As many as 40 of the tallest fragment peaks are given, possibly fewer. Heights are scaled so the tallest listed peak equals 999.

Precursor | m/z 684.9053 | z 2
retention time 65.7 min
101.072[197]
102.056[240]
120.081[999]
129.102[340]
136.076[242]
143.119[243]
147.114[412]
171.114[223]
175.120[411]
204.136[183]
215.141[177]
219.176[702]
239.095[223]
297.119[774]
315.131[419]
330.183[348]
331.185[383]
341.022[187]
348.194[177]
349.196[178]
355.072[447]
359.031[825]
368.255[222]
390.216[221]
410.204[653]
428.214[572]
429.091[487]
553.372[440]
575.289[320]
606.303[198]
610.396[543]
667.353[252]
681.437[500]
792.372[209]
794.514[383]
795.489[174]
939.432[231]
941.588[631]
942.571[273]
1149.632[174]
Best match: [+27.9949]-QGTIFLAGPPLVK
Probability correct: 90%
Formula: C65H105N15O17
Calculated mass: 1367.7813 Da
Share of listed intensity explained: 50%
Species: Homo sapiens
Residues whose order the peaks leave open: Q1-T3, P9-V12
Assigned peaks: 101.072 [Q immonium], 120.081 [F immonium], 129.102 [y1-18], 147.114 [y1], 215.141 [internal TI], 297.119 [b3-18], 315.131 [b3], 410.204 [b4-18], 428.214 [b4], 553.372 [y5], 575.289 [b5], 610.396 [y6], 681.437 [y7], 794.514 [y8], 941.588 [y9]

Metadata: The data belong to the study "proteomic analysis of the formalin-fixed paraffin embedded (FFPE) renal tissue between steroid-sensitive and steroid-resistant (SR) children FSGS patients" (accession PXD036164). Sample: Homo sapiens. The peptides result from digestion with trypsin. For these measurements the instrument was Q Exactive HF and fragmentation was done by HCD.